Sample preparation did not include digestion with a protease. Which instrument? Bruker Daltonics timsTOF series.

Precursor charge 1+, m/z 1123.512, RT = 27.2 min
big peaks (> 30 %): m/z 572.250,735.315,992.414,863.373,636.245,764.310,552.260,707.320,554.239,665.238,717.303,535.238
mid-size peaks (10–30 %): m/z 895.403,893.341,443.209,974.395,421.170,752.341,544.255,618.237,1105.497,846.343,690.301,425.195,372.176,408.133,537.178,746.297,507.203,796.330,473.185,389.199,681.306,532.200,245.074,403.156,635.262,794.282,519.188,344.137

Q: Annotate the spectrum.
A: y3 at 389.20, y4 at 552.26, y5 at 681.31, y6 at 796.33, y7 at 895.40, b4 at 443.21, b5 at 572.25, b6 at 735.32, b7 at 863.37, b8 at 992.41, y4-17 at 535.24, b4-18 at 425.20, b5-18 at 554.24, b6-18 at 717.30, b7-17 at 846.34, b8-18 at 974.40, a5 at 544.26, a6 at 707.32, precursor-18 at 1105.50, internal-DE at 245.07, internal-VDE at 344.14, internal-EYQ-18 at 403.16, internal-DEY at 408.13, internal-EYQ at 421.17, internal-VDEY at 507.20

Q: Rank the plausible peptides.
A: EVVDEYQEL
Conf.: secure, 99%
Next best: none found